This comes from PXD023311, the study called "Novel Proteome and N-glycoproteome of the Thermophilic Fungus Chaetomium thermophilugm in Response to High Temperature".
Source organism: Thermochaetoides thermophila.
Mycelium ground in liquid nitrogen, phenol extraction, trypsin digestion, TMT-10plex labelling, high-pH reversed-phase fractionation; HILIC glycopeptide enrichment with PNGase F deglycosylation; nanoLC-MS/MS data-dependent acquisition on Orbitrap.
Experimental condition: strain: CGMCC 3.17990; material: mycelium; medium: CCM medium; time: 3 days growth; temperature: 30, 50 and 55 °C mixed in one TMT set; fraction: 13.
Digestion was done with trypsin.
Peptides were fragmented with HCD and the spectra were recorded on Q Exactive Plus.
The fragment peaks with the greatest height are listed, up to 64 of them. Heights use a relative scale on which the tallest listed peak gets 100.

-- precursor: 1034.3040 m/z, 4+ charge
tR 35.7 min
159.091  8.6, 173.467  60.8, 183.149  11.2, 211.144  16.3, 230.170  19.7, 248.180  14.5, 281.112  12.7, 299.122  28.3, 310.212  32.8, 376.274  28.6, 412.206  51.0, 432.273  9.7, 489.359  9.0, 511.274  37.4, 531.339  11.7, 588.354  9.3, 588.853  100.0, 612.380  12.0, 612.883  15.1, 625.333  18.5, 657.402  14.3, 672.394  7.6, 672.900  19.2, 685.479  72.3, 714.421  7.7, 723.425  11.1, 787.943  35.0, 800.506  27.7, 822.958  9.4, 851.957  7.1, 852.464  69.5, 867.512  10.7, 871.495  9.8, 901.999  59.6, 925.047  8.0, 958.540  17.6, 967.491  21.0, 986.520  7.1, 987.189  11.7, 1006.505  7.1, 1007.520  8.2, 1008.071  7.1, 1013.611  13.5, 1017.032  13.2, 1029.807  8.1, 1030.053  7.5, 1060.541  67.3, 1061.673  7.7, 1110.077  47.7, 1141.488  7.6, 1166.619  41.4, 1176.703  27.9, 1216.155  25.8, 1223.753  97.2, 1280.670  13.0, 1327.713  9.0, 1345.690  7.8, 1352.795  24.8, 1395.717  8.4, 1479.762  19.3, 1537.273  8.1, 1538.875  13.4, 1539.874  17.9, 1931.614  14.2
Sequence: [TMT6plex]-K[TMT6plex]FEVVN[Deamidated]PATEEVIVSVC[Carbamidomethyl]EATEK[TMT6plex]DVDVAVAAAR [90%]
Modifications: a TMT 6/10/11-plex tag on the N-terminus, a TMT 6/10/11-plex tag on K1, deamidation on N6, carbamidomethylation on C17 and a TMT 6/10/11-plex tag on K22
Calculated monoisotopic mass: 4133.2175 Da
Precursor mass error: -7.4 ppm
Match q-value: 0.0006
From protein: aldehyde dehydrogenase (NAD(+)) (CTHT_0006570, G0RYG1)
Residues: 129-160
Species: Chaetomium thermophilum
Interpreted peaks:
657.402: y7
871.495: y9
986.520: y10
672.394: y11(2+)
822.958: y14(2+)
967.491: y16(2+)
1017.032: y17(2+)
1060.541: y18(2+)
1110.077: y19(2+)
1166.619: y20(2+)
1216.155: y21(2+)
1280.670: y22(2+)
1395.717: y24(2+)
1479.762: y26(2+)
1537.273: y27(2+)
432.273: b3(2+)
1061.673: b5
531.339: b5(2+)
1176.703: b6
588.853: b6(2+)
672.900: b8(2+)
723.425: b9(2+)
787.943: b10(2+)
852.464: b11(2+)
901.999: b12(2+)
958.540: b13(2+)
1008.071: b14(2+)
714.421: b9-H2O(2+)
1029.807: precursor-H2O(4+)
1030.053: precursor-NH3(4+)
588.354: TEK[TMT6plex] internal
230.170: whole tag